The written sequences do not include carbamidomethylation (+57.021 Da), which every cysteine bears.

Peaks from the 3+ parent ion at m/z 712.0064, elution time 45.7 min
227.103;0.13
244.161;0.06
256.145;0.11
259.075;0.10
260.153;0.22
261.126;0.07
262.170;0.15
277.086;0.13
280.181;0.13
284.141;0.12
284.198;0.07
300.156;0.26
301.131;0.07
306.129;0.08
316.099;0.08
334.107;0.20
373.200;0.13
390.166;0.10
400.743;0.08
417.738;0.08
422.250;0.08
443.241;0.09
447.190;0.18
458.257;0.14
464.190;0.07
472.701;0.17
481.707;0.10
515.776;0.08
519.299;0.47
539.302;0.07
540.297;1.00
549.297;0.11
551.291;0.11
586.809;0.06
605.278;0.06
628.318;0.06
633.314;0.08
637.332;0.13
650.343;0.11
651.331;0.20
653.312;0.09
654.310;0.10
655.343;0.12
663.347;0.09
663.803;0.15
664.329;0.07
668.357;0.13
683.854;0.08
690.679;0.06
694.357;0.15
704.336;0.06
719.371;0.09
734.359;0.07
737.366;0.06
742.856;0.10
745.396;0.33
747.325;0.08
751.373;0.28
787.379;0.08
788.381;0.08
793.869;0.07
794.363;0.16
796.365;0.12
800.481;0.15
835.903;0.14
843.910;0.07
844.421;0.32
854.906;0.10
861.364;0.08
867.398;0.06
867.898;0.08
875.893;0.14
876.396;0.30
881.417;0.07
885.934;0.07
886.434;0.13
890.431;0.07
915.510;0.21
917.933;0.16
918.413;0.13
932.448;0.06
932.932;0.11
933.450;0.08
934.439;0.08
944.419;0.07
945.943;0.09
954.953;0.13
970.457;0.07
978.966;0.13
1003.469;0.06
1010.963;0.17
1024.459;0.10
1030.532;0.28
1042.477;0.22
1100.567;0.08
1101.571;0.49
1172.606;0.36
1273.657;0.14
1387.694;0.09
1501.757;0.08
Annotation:
- internal-EM[Oxidation]-H2O, 259.075
- internal-PY, 261.126
- y2-H2O, 262.170
- internal-EM[Oxidation], 277.086
- y2, 280.181
- b3, 300.156
- internal-WN, 301.131
- internal-GEM[Oxidation]-H2O, 316.099
- internal-GEM[Oxidation], 334.107
- internal-PYE, 390.166
- y6 2+, 400.743
- y3, 443.241
- b4, 447.190
- y7 2+, 458.257
- y8 2+, 515.776
- y4, 540.297
- y9 2+, 551.291
- y10 2+, 586.809
- y11-H2O 2+, 628.318
- y11 2+, 637.332
- y5-H2O, 650.343
- y5-NH3, 651.331
- y5, 668.357
- precursor-CH4SO 3+, 690.679
- y12 2+, 694.357
- y13-NH3 2+, 742.856
- b6, 747.325
- y13 2+, 751.373
- y6, 800.481
- y14-NH3 2+, 835.903
- y14 2+, 844.421
- b7, 861.364
- y15-CH4SO 2+, 885.934
- y15-CH4SO 2+ isotope, 886.434
- y7, 915.510
- y15 2+, 917.933
- y17-CH4SO 2+, 978.966
- y17 2+, 1010.963
- y8, 1030.532
- y9, 1101.571
- y10, 1172.606
- y11, 1273.657
- y12, 1387.694
- y13, 1501.757
Ranked matches: {"LGEM[Oxidation]WNNTAADDK[Label:2H(4)]QPYEK[Label:2H(4)]": "99%"}
Monoisotopic mass: 2132.9924 Da
Backbone bonds with an ion: 15 of 17
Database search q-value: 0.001
Protein match: High mobility group protein B1 (HMGB1, P09429)
Organism: Homo sapiens
Neutral mass: 2132.997 Da
Order not shown by the fragments: G2-E3, E17-K18

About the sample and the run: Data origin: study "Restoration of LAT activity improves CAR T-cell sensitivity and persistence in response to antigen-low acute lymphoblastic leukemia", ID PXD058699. The sample derives from Homo sapiens. Sample conditions: strain: Jurkat (CD22BBz CAR clone) co-incubated with NALM6; material: cells; time: 15 min co-incubation; extract: phosphopeptides (TiO2 and Fe-NTA enrichment); fraction: high pH fraction 6. Enzyme used for proteolysis: trypsin. Instrument = Q Exactive HF-X; fragmentation = HCD.